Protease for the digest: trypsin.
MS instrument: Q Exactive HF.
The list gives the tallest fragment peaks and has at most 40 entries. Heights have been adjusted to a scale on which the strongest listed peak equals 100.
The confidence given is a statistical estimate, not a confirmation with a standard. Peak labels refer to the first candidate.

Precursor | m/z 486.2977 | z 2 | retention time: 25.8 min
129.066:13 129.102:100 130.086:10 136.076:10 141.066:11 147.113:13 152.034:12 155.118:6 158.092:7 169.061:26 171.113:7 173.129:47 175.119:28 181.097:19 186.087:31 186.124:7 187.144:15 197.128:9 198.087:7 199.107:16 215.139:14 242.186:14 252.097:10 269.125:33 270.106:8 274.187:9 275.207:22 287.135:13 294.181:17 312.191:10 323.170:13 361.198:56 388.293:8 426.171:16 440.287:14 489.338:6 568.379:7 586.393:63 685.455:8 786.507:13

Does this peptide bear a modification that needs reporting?
No, there is none to report.

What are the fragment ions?
147.11 y1 +K | 275.21 y2 +K | 388.29 y3 +I | 489.34 y4 +T | 586.39 y5 +P | 685.46 y6 +V | 786.51 y7 +T | 186.09 b2 +GQ | 287.14 b3 +T | 129.10 y1-H2O | 130.09 y1-NH3 | 568.38 y5-H2O | 169.06 b2-NH3 | 269.13 b3-H2O | 270.11 b3-NH3 | 158.09 a2 | 294.18 PTI-H2O internal | 312.19 PTI internal | 440.29 PTIK internal

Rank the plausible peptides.
GQTVPTIKK - 0.99

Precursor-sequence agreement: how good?
The expected m/z is 486.2978, making the error -0.3 ppm.